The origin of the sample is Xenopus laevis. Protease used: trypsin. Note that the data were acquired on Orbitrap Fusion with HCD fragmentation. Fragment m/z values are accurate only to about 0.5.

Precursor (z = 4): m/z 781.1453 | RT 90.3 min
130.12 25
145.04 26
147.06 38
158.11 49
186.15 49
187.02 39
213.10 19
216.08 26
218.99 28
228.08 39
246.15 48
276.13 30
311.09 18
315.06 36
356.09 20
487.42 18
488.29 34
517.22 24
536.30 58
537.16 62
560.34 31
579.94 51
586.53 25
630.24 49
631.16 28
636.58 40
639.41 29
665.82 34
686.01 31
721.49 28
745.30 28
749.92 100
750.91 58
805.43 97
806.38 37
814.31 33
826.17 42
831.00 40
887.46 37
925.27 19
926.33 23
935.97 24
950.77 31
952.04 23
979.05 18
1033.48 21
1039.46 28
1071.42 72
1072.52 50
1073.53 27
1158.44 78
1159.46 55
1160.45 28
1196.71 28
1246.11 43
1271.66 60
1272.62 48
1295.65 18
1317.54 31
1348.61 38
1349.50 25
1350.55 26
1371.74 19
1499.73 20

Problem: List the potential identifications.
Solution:
1. SGEGM(+15.99)GIRLDSASAFQGAVISPHYDSLLVK (99%)

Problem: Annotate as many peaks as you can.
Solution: y1-NH3 (130.12) | b2 (145.04) | y1 (147.06) | y2-H2O (228.08) | y2 (246.15) | b6-H2O or b10++ (517.22) | y9++ (536.30) | b11++ (560.34) | y10++ (579.94) | b7-H2O (630.24) | b13++ (639.41) | y12++ (686.01) | y13++ (721.49) | y14++ (749.92) | y15++ (814.31) | y16++ (887.46) | b19++ (926.33) | y9 (1071.42) | y9 isotope (1072.52) | y10 (1158.44) | y10 isotope (1159.46) | y11 (1271.66) | y11 isotope (1272.62) | b14 (1348.61) | b14 isotope (1349.50)